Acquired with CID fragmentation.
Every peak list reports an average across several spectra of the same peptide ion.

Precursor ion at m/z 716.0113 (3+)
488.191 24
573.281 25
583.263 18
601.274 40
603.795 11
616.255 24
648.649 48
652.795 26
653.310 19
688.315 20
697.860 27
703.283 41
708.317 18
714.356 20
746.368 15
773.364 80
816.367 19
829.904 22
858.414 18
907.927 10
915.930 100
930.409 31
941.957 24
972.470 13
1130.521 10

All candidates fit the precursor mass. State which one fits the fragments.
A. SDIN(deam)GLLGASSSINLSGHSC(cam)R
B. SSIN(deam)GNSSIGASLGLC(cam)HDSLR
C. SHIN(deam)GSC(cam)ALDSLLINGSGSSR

SDIN(deam)GLLGASSSINLSGHSC(cam)R, choice A. Per candidate, the matched b and y ions number 15 for A, 0 for B and 0 for C.

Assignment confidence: 99%
Peak identities: b5 at 488.191, a6 at 573.281, b6-H2O at 583.263, b6 at 601.274, y5 at 616.255, y19^3 at 648.649, y12^2 at 652.795, y13^2 at 688.315, y6 at 703.283, y14-NH3^2 at 708.317, b7 at 714.356, y15^2 at 773.364, y7 at 816.367, y16^2 at 829.904, y17^2 at 858.414, y18^2 at 915.930, y8 at 930.409, y19^2 at 972.470, y10 at 1130.521